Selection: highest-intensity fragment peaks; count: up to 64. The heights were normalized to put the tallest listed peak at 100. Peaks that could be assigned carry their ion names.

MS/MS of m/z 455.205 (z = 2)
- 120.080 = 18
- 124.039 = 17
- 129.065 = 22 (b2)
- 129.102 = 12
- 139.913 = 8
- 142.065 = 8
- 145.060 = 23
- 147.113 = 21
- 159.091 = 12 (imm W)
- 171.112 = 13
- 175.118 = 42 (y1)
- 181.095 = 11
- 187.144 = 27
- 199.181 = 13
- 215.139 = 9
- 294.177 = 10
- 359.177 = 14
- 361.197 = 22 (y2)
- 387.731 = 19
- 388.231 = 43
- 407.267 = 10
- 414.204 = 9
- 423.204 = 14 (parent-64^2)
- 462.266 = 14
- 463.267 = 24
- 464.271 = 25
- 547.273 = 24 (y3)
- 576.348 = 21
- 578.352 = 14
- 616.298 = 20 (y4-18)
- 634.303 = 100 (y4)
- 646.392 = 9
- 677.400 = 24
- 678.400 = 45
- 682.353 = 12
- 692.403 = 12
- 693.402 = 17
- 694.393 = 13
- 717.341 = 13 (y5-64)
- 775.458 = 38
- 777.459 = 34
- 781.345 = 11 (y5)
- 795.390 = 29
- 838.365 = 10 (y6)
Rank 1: AGM[+15.9949]SWWR
How sure: very strong
Modifications: oxidation on M3
Calculated mass: 908.3963 Da
Share of listed intensity explained: 32%
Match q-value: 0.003
From protein: Cytochrome b-c1 complex subunit 1, mitochondrial (ucr-1, P98080)
Location: 464-470
Residues the ladder does not order: none

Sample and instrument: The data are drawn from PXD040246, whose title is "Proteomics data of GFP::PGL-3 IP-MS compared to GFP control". The sample was taken from Caenorhabditis elegans. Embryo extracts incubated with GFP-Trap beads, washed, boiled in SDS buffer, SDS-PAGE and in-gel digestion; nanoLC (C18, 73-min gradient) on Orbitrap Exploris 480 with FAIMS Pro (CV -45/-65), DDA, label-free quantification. Recorded for this sample: material: embryos; treatment: heat stress (26 °C); extract: GFP-Trap immunoprecipitation. Enzyme: trypsin. MS2 spectra: HCD, acquired on Orbitrap Exploris 480.